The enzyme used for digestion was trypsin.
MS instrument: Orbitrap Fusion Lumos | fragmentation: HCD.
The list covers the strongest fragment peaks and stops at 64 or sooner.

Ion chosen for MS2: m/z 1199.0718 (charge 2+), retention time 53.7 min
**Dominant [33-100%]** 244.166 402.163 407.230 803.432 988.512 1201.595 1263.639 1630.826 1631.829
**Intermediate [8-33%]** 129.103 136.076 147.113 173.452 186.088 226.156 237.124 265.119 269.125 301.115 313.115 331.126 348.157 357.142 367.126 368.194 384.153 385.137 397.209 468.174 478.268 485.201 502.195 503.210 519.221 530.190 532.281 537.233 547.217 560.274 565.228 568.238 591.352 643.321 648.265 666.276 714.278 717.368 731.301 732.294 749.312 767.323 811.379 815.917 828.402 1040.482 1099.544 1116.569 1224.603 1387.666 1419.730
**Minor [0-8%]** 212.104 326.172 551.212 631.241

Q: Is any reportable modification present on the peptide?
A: No modifications to list.

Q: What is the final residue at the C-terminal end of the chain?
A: K (lysine).

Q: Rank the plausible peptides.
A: ANDTYTTPNGVFQGQPDIAYPK - 99%

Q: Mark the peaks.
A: 147.113 y1 +K | 244.166 y2 +P | 407.230 y3 +Y | 478.268 y4 +A | 591.352 y5 +I | 803.432 y7 +PD | 988.512 y9 +GQ | 1116.569 y10 +Q | 1263.639 y11 +F | 1419.730 y13 +GV | 1630.826 y15 +PN | 815.917 y15++ | 186.088 b2 +AN | 301.115 b3 +D | 402.163 b4 +T | 565.228 b5 +Y | 666.276 b6 +T | 767.323 b7 +T | 129.103 y1-H2O | 226.156 y2-H2O | 1099.544 y10-NH3 | 384.153 b4-H2O | 385.137 b4-NH3 | 547.217 b5-H2O | 648.265 b6-H2O | 749.312 b7-H2O | 537.233 a5 | 212.104 PN internal | 237.124 TY-CO internal | 265.119 TY internal | 269.125 PNG internal | 313.115 NDT-H2O internal | 326.172 PDI internal | 331.126 NDT internal | 368.194 PNGV internal | 397.209 PDIA internal | 560.274 PDIAY internal | 643.321 PNGVFQ internal | 136.076 Imm-Y | 1631.829 y15 isotope

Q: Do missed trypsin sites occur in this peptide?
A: Missed cleavages: none.